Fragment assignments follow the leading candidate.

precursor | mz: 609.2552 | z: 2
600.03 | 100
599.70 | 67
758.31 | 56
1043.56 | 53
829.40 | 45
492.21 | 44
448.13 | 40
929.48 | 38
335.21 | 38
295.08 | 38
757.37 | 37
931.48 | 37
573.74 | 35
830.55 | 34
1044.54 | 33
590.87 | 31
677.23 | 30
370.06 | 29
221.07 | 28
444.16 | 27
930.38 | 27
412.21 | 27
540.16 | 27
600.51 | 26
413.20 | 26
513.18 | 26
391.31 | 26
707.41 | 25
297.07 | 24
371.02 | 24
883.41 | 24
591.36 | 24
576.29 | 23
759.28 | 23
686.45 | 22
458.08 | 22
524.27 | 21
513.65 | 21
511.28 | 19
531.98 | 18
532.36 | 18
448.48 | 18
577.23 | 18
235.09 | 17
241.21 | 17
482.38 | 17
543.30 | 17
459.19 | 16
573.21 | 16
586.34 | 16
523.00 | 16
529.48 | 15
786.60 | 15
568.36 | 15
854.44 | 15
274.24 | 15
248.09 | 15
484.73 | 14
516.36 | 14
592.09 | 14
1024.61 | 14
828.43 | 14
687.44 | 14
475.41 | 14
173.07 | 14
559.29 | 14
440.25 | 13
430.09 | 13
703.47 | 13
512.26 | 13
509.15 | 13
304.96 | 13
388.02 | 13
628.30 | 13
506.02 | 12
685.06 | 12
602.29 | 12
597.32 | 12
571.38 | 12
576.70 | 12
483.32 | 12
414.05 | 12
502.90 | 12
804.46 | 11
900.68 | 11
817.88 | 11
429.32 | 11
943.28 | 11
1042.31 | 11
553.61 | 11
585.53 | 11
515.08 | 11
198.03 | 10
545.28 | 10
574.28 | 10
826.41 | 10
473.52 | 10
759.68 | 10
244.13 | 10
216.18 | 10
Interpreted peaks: {"y2 +C[Carbamidomethyl]R": 335.21, "y3 +L": 448.13, "y4 +Q": 576.29, "y5 +M": 707.41, "y6 +M[Oxidation]": 854.44, "y7++ +E": 492.21, "y8++ +Y": 573.74, "b2 +AY": 235.09, "b4 +EM[Oxidation]": 511.28, "b7 +MQL": 883.41, "b8 +C[Carbamidomethyl]": 1043.56, "prec-H2O++": 600.03, "b8 M+1": 1044.54}
Top hit: AYEM[Oxidation]MQLC[Carbamidomethyl]R
Certainty: 98%
Other possibilities: none
Modified residues: oxidation on M4 and carbamidomethylation on C8; Formula: C49H80N14O16S3; Explained intensity: 22%; Order taken from the database: none

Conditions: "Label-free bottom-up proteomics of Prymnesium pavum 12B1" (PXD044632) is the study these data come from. The sample derives from Prymnesium parvum. Conditions of this sample: strain: 12B1; material: lyophilized cell pellet; extract: tryptic peptides (urea/SDS lysate). Digestion was done with trypsin. These are CID spectra acquired on Orbitrap Fusion. Fragment m/z values are accurate only to about 0.5.